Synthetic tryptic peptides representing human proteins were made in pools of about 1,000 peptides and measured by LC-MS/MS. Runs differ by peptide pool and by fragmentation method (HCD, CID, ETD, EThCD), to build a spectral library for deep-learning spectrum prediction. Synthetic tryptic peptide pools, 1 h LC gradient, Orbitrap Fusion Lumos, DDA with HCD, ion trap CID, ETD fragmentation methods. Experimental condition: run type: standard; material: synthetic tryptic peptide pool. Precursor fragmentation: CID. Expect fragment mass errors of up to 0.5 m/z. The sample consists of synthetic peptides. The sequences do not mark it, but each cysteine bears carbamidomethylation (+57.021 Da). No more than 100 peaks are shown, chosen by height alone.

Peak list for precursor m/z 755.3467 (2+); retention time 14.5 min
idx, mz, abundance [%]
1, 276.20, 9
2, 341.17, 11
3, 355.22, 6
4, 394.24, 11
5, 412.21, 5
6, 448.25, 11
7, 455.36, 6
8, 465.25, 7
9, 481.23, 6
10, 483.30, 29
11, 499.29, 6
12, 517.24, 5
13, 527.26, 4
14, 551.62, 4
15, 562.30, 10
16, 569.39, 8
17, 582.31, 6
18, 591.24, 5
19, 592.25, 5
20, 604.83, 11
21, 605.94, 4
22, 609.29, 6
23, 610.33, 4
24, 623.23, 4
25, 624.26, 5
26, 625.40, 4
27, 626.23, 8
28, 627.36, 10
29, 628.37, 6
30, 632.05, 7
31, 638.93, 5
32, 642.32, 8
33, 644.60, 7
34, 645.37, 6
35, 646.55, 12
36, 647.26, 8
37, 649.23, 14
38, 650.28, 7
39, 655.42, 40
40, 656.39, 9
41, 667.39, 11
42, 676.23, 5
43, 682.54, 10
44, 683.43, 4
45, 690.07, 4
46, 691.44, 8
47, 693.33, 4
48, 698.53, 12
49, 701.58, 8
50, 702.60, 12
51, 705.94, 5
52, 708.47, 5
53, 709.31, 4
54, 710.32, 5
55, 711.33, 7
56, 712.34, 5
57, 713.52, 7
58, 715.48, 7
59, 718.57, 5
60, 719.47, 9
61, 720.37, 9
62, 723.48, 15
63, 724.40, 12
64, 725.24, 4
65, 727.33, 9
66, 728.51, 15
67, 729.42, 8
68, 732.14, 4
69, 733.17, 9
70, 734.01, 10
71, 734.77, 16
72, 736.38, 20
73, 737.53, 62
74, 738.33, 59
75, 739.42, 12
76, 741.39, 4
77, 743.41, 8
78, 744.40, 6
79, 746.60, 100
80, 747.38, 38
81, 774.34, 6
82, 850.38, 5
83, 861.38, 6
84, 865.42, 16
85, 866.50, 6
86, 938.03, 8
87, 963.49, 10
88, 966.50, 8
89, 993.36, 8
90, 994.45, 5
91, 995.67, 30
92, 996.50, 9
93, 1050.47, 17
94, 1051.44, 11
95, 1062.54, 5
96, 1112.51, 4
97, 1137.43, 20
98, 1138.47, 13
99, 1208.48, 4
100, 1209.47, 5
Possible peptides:
1. SLTASGQESSNGTDR (0.99)
Formula: C57H96N20O28
Theoretical neutral mass: 1508.6703 Da
Explained intensity: 33%
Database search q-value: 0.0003
Peptide ends: one end was not made by the enzyme
Stretches of unproven order: S1-L2, G12-R15
Identified fragments: {"355.22": "b4-H2O", "448.25": "y4", "499.29": "b6-H2O", "517.24": "b6", "562.30": "y5", "604.83": "y12²⁺", "627.36": "b7-H2O", "645.37": "b7", "649.23": "y6", "650.28": "y6 isotope", "655.42": "y13²⁺", "736.38": "y7", "746.60": "prec-H2O²⁺", "774.34": "b8", "861.38": "b9", "865.42": "y8", "866.50": "y8 isotope", "993.36": "y9", "994.45": "y9 isotope", "1050.47": "y10", "1051.44": "y10 isotope", "1062.54": "b11", "1137.43": "y11", "1138.47": "y11 isotope", "1208.48": "y12"}